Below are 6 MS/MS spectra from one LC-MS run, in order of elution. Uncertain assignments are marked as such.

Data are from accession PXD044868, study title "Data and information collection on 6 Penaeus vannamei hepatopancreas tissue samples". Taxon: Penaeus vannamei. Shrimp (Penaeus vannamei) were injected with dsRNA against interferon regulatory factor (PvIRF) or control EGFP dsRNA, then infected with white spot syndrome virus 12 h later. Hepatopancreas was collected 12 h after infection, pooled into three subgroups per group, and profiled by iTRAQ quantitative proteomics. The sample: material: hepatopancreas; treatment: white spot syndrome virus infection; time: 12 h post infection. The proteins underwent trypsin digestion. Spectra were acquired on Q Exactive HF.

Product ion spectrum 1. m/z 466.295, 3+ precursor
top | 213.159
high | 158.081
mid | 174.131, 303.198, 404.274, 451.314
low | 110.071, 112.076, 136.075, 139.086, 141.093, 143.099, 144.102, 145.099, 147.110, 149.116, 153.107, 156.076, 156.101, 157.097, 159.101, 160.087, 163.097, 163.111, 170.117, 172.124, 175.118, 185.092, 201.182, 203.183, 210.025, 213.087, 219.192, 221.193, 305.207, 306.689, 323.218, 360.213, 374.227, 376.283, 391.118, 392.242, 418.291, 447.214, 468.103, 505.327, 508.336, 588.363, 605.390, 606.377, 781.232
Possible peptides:
* [+304.2054]-SLTVSPGK[+304.2054]: fair
Matched peaks:
  303.198 y3^2
  451.314 y1
  508.336 y2
  588.363 b3-H2O
  606.377 b3
  605.390 y3
  392.242 b1
  505.327 b2

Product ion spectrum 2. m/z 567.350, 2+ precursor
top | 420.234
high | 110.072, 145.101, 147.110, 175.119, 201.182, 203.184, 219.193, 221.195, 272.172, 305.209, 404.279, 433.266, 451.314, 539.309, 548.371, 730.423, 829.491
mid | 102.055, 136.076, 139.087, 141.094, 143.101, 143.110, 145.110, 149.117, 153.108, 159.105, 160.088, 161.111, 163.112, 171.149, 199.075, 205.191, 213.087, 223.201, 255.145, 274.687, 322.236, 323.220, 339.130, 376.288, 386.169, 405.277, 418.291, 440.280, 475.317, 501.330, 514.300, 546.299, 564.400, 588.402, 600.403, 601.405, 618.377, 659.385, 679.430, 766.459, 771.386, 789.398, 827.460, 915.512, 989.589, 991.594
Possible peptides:
* [+304.2054]-VAIVTGGGR: tentative
Matched peaks:
  404.279 b1
  730.423 y8
  175.119 y1
  475.317 b2
  546.299 y6
  376.288 a1
  659.385 y7
  588.402 b3

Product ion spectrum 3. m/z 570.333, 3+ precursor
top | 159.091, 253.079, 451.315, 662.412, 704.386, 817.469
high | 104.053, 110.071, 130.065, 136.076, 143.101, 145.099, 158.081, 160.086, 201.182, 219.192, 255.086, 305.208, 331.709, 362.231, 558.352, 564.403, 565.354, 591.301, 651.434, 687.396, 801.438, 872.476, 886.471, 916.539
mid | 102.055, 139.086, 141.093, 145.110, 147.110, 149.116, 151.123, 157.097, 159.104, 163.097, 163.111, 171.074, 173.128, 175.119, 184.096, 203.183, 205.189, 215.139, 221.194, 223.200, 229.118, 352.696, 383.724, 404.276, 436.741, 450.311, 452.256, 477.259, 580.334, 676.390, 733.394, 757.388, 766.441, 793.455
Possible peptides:
* [+304.2054]-GDNLLVMPNK[+304.2054]: firm
Matched peaks:
  451.315 y1
  704.386 b4
  662.412 y3
  817.469 b5
  591.301 b3
  331.709 y3^2
  362.231 b1
  916.539 b6
  104.053 M immonium
  565.354 y2
  676.390 a4
  477.259 b2
  793.455 y4

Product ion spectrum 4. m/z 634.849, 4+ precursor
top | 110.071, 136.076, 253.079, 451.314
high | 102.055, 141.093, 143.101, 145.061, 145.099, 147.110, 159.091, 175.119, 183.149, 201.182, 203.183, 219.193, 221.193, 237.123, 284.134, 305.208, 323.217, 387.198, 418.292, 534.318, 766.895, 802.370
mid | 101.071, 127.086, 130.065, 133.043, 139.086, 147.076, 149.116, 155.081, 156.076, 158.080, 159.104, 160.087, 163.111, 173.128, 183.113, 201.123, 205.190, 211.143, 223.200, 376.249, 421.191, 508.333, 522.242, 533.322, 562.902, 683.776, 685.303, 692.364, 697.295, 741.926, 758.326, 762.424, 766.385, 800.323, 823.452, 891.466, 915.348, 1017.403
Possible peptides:
* [+304.2054]-ASAVEEYFEEGHK[+304.2054]K[+304.2054]: fair
Matched peaks:
  136.076 Y immonium
  110.071 H immonium
  451.314 y1
  305.208 cleaved tag
  102.055 E immonium
  534.318 b3
  891.466 b6
  823.452 y8^2
  741.926 y7^2
  376.249 b1
  762.424 b5

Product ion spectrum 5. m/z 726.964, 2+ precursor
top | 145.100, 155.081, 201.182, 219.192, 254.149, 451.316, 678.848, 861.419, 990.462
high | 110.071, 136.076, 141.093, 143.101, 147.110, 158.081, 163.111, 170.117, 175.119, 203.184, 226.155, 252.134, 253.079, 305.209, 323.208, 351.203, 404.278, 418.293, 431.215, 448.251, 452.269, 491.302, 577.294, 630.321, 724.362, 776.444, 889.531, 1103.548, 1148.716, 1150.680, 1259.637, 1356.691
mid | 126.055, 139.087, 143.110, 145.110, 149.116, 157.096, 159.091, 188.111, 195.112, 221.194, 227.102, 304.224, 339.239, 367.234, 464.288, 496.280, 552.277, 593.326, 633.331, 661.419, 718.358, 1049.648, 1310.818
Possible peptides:
* [+304.2054]-VSVADLLK[+304.2054]: fair
Matched peaks:
  451.316 y1
  404.278 b1
  776.444 b5
  889.531 b6
  1049.648 y7
  661.419 b4

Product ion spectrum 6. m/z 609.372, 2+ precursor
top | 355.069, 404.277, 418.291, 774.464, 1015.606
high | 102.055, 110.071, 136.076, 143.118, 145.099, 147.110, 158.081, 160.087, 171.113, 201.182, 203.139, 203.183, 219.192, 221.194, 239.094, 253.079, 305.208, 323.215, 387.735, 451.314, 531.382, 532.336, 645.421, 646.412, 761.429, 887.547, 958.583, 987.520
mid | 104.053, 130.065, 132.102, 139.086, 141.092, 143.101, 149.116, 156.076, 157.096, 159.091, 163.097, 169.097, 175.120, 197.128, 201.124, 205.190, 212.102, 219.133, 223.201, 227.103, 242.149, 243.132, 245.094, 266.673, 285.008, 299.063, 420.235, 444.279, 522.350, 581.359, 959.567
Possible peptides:
* [+304.2054]-VQLELAGLA: good
Matched peaks:
  774.464 b4
  404.277 b1
  1015.606 b7
  532.336 b2
  645.421 b3
  887.547 b5
  102.055 E immonium
  958.583 b6
  203.139 y2
  242.149 y3-H2O
  444.279 y5